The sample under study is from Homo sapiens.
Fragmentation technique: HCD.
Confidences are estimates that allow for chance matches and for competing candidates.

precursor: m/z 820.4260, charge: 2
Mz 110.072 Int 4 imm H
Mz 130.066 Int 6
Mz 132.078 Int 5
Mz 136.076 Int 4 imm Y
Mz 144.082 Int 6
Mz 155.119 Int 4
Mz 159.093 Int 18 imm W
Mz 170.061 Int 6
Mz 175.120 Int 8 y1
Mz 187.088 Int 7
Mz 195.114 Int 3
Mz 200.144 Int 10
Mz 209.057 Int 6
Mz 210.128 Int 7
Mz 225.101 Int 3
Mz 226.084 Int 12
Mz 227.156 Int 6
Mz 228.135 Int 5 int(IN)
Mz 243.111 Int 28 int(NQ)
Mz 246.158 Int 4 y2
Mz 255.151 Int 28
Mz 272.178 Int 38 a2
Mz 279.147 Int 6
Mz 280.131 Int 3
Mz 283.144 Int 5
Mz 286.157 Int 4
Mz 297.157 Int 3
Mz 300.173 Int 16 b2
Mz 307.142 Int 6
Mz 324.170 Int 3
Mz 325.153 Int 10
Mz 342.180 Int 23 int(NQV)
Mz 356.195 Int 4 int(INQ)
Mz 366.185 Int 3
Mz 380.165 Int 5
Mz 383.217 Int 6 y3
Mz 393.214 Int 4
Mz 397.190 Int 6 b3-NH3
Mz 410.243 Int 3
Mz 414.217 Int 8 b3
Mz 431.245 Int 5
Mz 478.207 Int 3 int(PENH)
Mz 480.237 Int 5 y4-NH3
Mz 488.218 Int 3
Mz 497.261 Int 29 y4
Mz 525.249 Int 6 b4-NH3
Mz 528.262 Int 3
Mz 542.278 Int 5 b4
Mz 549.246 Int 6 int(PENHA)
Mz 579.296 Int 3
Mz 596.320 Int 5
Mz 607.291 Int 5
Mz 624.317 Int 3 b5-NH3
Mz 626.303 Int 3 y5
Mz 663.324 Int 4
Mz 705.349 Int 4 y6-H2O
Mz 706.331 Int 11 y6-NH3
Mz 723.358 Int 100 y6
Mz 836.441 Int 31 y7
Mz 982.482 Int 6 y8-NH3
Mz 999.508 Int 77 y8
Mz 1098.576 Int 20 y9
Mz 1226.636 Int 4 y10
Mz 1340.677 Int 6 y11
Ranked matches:
- WINQVYLPENHAR [0.99]
Mods: none
Theoretical neutral mass: 1638.8267 Da
Intensity explained: 72%
Cleavages seen: 11 of 12
Protein match: 1-aminocyclopropane-1-carboxylate synthase-like protein 1 (ACCS, Q96QU6)
Position in protein: 372-384
Protein's organism: Homo sapiens
Measured neutral mass: 1638.837 Da